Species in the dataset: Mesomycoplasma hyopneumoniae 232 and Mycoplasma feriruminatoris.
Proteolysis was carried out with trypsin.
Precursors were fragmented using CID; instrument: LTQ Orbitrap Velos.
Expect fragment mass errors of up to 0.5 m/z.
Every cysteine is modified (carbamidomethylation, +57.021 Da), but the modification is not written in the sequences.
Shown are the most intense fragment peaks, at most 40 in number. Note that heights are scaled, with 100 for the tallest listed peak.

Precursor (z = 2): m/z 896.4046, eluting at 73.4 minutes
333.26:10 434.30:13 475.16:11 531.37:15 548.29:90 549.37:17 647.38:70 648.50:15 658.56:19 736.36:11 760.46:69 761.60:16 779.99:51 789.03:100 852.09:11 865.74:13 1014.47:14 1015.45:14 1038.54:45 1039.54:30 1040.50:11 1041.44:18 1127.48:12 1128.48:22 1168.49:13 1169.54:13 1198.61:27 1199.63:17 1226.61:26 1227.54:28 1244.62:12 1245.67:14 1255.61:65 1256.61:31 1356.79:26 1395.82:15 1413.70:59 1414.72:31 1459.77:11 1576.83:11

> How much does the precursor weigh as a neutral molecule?
1790.795 Da, calculated as (m/z − 1.00728) × 2.

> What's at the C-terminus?
It is lysine (K).

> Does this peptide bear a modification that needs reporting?
None.

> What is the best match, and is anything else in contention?
NTYGTGCFMLVNTGEK, confident, 99%

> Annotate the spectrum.
  333.26 y3
  434.30 y4
  531.37 y5-NH3
  548.29 y5
  549.37 y5+i
  647.38 y6
  648.50 y6+i
  736.36 b7-H2O
  760.46 y7
  761.60 y7+i
  779.99 y14-H2O²⁺
  789.03 y14²⁺
  1014.47 b9-H2O
  1015.45 b9-NH3
  1038.54 y9
  1039.54 y9+i
  1127.48 b10-H2O
  1128.48 b10-NH3
  1198.61 y10
  1199.63 y10+i
  1226.61 b11-H2O
  1227.54 b11-NH3
  1244.62 b11
  1255.61 y11
  1256.61 y11+i
  1356.79 y12
  1413.70 y13
  1414.72 y13+i
  1459.77 b13
  1576.83 y14

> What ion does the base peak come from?
m/z: 789.03 | Ion: y14²⁺ | Description: the last 14 residues (YGTGCFMLVNTGEK), charge 2+

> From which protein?
Glycerol kinase (glpK, Q600T4, Mesomycoplasma hyopneumoniae), residues 270 to 285.

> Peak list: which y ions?
y3, y4, y5, y6, y7, y9, y10, y11, y12, y13 and y14.